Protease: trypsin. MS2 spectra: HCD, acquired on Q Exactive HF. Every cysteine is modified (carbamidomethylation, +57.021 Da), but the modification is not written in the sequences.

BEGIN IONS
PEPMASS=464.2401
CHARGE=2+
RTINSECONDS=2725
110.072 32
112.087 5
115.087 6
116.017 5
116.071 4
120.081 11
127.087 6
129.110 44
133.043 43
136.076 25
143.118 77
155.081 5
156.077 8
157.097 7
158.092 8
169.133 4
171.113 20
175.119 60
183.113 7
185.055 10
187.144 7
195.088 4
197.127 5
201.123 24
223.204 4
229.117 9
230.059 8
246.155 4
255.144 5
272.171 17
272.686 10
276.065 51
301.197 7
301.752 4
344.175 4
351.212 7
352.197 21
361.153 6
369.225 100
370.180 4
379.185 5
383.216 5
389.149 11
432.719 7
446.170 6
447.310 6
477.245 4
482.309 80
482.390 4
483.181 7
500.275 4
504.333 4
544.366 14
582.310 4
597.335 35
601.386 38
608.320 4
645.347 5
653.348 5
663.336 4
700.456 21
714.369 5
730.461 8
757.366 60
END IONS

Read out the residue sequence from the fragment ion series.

For the precursor at m/z 464.2401 in charge state 2+, the neutral mass is 926.466 Da.

In the y series, reading runs from the C-terminus and begins at water plus a proton (19.018):
y1 175.119: +156.101 = R
y2 272.171: +97.052 = P
y3 369.225: +97.054 = P
y4 482.309: +113.084 = L/I
y5 597.335: +115.026 = D
y6 757.366: +160.031 = C(+57.02)
MH+ minus the last y ion: 170.11 = possibly A + V, or G + L/I

The b ions, taken from the N-terminus, build up from a proton (1.007):
b2 171.113: +170.106 = possibly A + V, or G + L/I
b4 446.170: +275.057 = possibly C(+57.02) + D

Partial sequence: [170.106]CDLPPR. Read L as L or I.

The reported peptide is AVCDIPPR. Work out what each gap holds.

170.106: AV, 170.106 by calculation
Calculated mass 926.464 Da; observed 926.466 Da.

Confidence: 99%
Peak annotations: 369.225 y3, 482.309 y4, 143.118 a2, 175.119 y1, 757.366 y6, 276.065 internal-CD, 133.043 imm. C(cam), 597.335 y5, 201.123 internal-DI-CO, 352.197 y3-NH3, 171.113 b2, 272.171 y2, 389.149 internal-CDI, 229.117 internal-DI, 158.092 y1-NH3, 351.212 y3-H2O, 446.170 b4, 255.144 y2-NH3, 379.185 y6++, 112.087 imm. R-NH3, 370.180 y6-H2O++